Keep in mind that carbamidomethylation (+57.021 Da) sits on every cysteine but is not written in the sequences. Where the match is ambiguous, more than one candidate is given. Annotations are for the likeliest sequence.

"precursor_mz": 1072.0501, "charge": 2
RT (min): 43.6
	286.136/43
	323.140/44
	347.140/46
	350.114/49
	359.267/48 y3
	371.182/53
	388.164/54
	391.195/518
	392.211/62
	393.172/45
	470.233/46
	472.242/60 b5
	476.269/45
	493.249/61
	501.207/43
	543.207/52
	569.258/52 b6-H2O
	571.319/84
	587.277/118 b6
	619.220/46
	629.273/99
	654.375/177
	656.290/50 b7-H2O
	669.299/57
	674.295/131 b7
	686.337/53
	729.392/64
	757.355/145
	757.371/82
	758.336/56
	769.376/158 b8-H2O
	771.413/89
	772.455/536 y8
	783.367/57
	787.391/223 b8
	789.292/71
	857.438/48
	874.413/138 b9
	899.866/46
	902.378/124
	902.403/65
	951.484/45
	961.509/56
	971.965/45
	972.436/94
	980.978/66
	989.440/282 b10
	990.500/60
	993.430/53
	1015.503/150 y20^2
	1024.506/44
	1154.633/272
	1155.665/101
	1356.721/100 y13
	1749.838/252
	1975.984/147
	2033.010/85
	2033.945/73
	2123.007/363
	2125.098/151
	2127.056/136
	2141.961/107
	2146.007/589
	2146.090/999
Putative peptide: IETGADSISDPWVGGEAVLKV
Match probability: 90%
Mods: none
Molecular formula: C95H151N23O33
Error: +0.6 ppm
Intensity explained: 25%
Cleavages seen: 9 of 20

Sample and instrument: The biological material was derived from Caulobacter vibrioides NA1000. Recorded for this sample: strain: NA1000; material: whole cells. The protease used was trypsin. Analysis was carried out on timsTOF Pro.